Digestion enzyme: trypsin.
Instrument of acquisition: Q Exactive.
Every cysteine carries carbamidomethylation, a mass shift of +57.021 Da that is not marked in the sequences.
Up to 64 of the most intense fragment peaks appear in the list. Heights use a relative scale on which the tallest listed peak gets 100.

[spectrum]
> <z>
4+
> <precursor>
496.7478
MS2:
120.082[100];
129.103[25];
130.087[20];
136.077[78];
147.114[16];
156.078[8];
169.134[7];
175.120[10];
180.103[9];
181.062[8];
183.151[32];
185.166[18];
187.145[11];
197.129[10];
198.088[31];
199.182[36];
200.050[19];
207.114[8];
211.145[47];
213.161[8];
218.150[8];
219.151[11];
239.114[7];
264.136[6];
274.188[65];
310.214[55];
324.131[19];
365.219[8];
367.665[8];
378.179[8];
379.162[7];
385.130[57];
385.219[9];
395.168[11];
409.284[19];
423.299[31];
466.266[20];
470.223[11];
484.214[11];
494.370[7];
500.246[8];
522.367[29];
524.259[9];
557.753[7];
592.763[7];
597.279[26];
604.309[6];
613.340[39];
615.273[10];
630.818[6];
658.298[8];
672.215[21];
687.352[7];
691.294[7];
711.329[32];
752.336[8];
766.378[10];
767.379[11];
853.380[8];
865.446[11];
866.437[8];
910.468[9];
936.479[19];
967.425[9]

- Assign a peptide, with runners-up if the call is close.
  - VPLVLM[+15.9949]NSFNTHDDTHK: 0.99

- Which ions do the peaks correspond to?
  - 120.082: Imm-F
- 129.103: y1-H2O
- 130.087: y1-NH3
- 147.114: y1
- 169.134: a2
- 197.129: b2
- 310.214: b3
- 367.665: y6-H2O²⁺
- 385.219: y3
- 409.284: b4
- 423.299: int PLVL
- 484.214: y8²⁺
- 494.370: a5
- 500.246: y4
- 522.367: b5
- 557.753: y9²⁺
- 592.763: y10-NH3²⁺
- 615.273: y5
- 658.298: y11²⁺
- 752.336: y6
- 853.380: y7
- 967.425: y8